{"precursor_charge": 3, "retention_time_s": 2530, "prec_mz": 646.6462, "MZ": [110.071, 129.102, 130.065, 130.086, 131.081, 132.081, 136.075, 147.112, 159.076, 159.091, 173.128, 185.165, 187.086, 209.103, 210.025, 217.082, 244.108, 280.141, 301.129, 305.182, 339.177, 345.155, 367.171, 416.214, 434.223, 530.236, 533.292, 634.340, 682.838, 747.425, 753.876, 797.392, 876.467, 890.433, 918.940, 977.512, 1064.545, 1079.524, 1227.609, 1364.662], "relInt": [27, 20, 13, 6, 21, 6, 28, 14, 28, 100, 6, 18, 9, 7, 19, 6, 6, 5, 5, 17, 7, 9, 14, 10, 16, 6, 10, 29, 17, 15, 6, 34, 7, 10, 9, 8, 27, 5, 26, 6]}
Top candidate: TGWSAAHYSTEITVEGTK
Reliability: 0.99
Theoretical neutral mass: 1936.9167 Da
Share of listed intensity explained: 85%
Bond coverage: 15 of 17
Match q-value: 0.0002
Species: Glycine max
Residues whose order the peaks leave open: G16-T17
Annotation:
| m/z | ion |
|---|---|
| 147.112 | y1 |
| 305.182 | y3 |
| 434.223 | y4 |
| 533.292 | y5 |
| 634.340 | y6 |
| 747.425 | y7 |
| 876.467 | y8 |
| 977.512 | y9 |
| 1064.545 | y10 |
| 1227.609 | y11 |
| 1364.662 | y12 |
| 682.838 | y12(2+) |
| 753.876 | y14(2+) |
| 797.392 | y15(2+) |
| 890.433 | y16(2+) |
| 918.940 | y17(2+) |
| 159.076 | b2 |
| 345.155 | b3 |
| 129.102 | y1-H2O |
| 130.086 | y1-NH3 |
| 416.214 | y4-H2O |
| 209.103 | y4-NH3(2+) |
| 131.081 | a2 |
| 244.108 | int. GW |
| 280.141 | int. AAH |
| 301.129 | int. HY |
| 367.171 | int. SAAH |
| 110.071 | Imm-H |
| 136.075 | Imm-Y |
| 159.091 | Imm-W |

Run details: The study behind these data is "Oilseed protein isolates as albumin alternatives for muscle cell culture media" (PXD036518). Protease for the digest: trypsin. Instrument: Orbitrap Exploris 480, HCD.